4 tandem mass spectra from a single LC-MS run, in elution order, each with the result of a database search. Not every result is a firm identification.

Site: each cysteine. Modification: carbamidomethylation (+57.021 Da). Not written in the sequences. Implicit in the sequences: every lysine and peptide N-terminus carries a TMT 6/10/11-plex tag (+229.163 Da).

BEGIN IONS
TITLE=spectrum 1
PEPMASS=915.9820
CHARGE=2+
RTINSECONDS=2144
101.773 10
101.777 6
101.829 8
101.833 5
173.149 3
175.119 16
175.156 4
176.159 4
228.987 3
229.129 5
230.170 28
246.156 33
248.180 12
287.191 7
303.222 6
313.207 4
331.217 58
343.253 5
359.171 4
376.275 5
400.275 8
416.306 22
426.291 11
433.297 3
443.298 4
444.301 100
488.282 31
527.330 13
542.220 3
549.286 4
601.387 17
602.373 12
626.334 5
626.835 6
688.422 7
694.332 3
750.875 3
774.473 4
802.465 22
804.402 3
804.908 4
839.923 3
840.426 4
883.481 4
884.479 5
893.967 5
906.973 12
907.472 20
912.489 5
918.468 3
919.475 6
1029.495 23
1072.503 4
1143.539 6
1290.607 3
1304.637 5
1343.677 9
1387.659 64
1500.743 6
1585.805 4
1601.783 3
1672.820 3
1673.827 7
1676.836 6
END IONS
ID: ITAMTGDGVNDAPALR - 30%
What each peak is: [(175.119, "y1+"), (527.330, "y5+"), (912.489, "y9+"), (1387.659, "y14+"), (694.332, "y14++"), (343.253, "b1+"), (444.301, "b2+"), (919.475, "b7+"), (1304.637, "b11+"), (426.291, "b2-H2O+"), (416.306, "a2+"), (906.973, "parent-H2O++"), (907.472, "parent-NH3++"), (230.170, "cleaved tag")]

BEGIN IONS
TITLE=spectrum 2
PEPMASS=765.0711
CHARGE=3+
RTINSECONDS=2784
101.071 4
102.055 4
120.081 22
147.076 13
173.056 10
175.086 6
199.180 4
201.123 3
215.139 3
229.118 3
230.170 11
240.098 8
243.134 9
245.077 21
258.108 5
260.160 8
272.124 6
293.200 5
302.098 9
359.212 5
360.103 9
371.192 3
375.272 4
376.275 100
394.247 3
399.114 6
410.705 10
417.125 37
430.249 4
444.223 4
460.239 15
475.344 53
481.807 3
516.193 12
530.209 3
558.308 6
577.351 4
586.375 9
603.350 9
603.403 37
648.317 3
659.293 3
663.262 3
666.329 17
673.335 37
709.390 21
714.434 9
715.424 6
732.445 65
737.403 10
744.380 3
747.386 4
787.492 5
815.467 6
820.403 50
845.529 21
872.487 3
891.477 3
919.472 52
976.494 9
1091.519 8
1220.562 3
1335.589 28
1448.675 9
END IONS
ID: EAGADFVGDEDLIEQVK - 99%
Matched intensity: 79%
What each peak is: [(376.275, "y1+"), (475.344, "y2+"), (603.403, "y3+"), (732.445, "y4+"), (845.529, "y5+"), (737.403, "y11++"), (359.212, "b1+"), (430.249, "b2+"), (558.308, "b4+"), (673.335, "b5+"), (820.403, "b6+"), (919.472, "b7+"), (976.494, "b8+"), (1091.519, "b9+"), (1220.562, "b10+"), (1335.589, "b11+"), (1448.675, "b12+"), (586.375, "y3-NH3+"), (714.434, "y4-H2O+"), (715.424, "y4-NH3+"), (891.477, "a7+"), (173.056, "int. GD"), (201.123, "int. DL-CO"), (215.139, "int. IE-CO"), (229.118, "int. DL"), (240.098, "int. EQ-H2O"), (243.134, "int. IE"), (245.077, "int. DE"), (258.108, "int. EQ"), (272.124, "int. VGD"), (302.098, "int. GDE"), (360.103, "int. DED"), (371.192, "int. IEQ"), (417.125, "int. GDED"), (101.071, "immonium Q"), (102.055, "immonium E"), (120.081, "immonium F"), (230.170, "cleaved tag")]

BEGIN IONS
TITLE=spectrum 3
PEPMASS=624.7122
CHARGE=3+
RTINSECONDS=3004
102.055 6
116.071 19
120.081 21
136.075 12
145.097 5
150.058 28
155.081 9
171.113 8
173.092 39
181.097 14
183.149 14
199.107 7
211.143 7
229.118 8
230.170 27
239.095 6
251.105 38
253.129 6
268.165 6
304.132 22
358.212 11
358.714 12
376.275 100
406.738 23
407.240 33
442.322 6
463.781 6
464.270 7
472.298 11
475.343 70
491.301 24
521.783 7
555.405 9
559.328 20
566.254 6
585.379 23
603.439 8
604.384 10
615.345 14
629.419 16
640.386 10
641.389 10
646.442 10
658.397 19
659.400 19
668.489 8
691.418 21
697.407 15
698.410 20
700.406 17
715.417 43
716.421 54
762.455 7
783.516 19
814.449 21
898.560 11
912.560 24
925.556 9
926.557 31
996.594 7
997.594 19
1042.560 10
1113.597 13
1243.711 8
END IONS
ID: VLLLDEPTASLDK - 90%
Matched intensity: 23%
What each peak is: [(376.275, "y1+"), (491.301, "y2+"), (604.384, "y3+"), (691.418, "y4+"), (762.455, "y5+"), (442.322, "b2+"), (555.405, "b3+"), (668.489, "b4+"), (783.516, "b5+"), (912.560, "b6+"), (102.055, "immonium E"), (230.170, "cleaved tag")]

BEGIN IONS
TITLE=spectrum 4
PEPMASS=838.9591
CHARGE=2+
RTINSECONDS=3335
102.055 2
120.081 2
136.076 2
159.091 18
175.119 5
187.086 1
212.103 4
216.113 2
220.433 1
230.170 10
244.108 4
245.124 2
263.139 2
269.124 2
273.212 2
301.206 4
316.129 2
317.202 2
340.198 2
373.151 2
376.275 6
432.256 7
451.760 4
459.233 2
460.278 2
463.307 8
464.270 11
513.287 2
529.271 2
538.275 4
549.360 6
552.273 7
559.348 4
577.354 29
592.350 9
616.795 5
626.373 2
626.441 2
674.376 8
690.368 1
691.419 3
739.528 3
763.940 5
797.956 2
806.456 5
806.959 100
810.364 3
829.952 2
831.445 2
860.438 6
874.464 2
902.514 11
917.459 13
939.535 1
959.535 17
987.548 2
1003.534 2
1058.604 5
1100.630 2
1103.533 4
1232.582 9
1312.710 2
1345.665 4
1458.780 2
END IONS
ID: AM[Oxidation]EIIAELEGLSR - 90%
Matched intensity: 40%
What each peak is: [(175.119, "y1+"), (432.256, "y4+"), (674.376, "y6+"), (874.464, "y8+"), (987.548, "y9+"), (1100.630, "y10+"), (301.206, "b1+"), (690.368, "b4+"), (1003.534, "b7+"), (245.124, "y2-NH3+"), (1312.710, "y12-CH4SO+"), (513.287, "b3-CH4SO+"), (626.373, "b4-CH4SO+"), (939.535, "b7-CH4SO+"), (273.212, "a1+"), (806.959, "parent-CH4SO++"), (829.952, "parent-H2O++"), (102.055, "immonium E"), (230.170, "cleaved tag")]

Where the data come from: The sample derives from Oceanidesulfovibrio marinus. Experimental condition: run type: fraction series; strain: CS1; material: cells. Protein digestion was performed with trypsin. Run on Q Exactive Plus, fragmented with HCD.